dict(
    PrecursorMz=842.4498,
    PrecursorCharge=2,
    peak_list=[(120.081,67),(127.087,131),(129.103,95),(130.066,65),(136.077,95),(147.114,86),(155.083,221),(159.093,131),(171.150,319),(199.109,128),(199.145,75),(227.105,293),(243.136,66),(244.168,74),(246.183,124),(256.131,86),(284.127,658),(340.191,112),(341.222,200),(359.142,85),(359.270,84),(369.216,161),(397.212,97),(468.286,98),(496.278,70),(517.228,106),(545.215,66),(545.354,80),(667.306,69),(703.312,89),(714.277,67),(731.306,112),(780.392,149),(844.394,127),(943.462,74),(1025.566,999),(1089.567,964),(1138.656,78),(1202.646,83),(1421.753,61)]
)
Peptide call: VVGPELPM[+15.9949]NWWIVK
Match confidence: 98%
Error: -0.2 ppm
Matched intensity: 64%
Bond coverage: 7 of 13
Organism: Homo sapiens
Order taken from the database: G3-E5, P7-W10
Fragment ions:
- 147.114: y1
- 246.183: y2
- 359.270: y3
- 545.354: y4
- 1089.567: y8
- 1202.646: y9
- 199.145: b2
- 129.103: y1-H2O
- 1025.566: y8-CH4SO
- 1138.656: y9-CH4SO
- 171.150: a2
- 284.127: internal-GPE
- 340.191: internal-PEL
- 359.142: internal-PM[+15.9949]N
- 397.212: internal-GPEL
- 731.306: internal-PM[+15.9949]NWW
- 844.394: internal-PM[+15.9949]NWWI
- 159.093: immonium W

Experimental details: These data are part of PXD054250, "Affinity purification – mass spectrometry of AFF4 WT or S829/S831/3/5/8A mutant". The origin of the sample is Homo sapiens. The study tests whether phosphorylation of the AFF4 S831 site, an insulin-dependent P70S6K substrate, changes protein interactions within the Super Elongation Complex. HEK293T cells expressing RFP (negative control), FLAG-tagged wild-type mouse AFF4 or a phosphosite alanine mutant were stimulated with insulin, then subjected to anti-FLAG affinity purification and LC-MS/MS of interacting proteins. The sample: strain: HEK293T; material: cells; treatment: insulin; dose: 100 nM; time: 30 min; extract: anti-FLAG immunoprecipitation. Digestion was done with trypsin. Instrument of acquisition: Orbitrap Fusion Lumos. The software merged each recognised isotope cluster into one peak at charge 1.